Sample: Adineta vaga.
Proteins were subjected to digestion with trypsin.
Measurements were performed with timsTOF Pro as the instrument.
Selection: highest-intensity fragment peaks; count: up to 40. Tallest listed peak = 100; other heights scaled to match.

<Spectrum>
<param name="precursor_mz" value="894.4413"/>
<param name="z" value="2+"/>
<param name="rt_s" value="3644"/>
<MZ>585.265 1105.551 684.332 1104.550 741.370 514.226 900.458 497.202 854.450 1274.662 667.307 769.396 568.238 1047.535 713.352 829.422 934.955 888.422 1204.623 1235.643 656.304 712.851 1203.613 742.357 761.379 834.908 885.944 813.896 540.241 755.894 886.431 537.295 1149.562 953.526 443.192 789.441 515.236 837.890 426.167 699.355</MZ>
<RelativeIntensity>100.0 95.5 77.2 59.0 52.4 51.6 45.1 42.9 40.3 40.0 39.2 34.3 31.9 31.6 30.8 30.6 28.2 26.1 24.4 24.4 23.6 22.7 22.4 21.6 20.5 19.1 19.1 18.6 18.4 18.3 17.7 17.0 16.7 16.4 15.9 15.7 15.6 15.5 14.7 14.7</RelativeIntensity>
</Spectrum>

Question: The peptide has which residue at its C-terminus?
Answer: It is threonine (T).

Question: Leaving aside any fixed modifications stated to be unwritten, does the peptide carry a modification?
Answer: Modifications to report: none.

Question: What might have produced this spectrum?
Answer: AAQNEAVGFATNHIIMT 99%

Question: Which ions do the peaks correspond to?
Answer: 585.265 (b6), 684.332 (b7), 1104.550 (y10), 514.226 (b5), 900.458 (y8), 497.202 (b5-NH3), 1274.662 (y12), 667.307 (b7-NH3), 769.396 (b15 2+), 568.238 (b6-NH3), 1047.535 (y9), 713.352 (b14 2+ 13C), 829.422 (y7), 888.422 (b9), 1204.623 (y11 13C), 656.304 (b13 2+), 712.851 (b14 2+), 1203.613 (y11), 834.908 (b16 2+), 885.944 (precursor-NH3 2+), 443.192 (int(AQNE))

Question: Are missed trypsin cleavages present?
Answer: No.

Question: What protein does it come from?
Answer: Alpha-mannosidase (EDS130_LOCUS1216, A0A813N6Z9, Adineta ricciae), residues 468 to 484; the same sequence is also encoded elsewhere (other genes: 2).

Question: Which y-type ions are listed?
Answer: y7, y8, y9, y10, y11 and y12.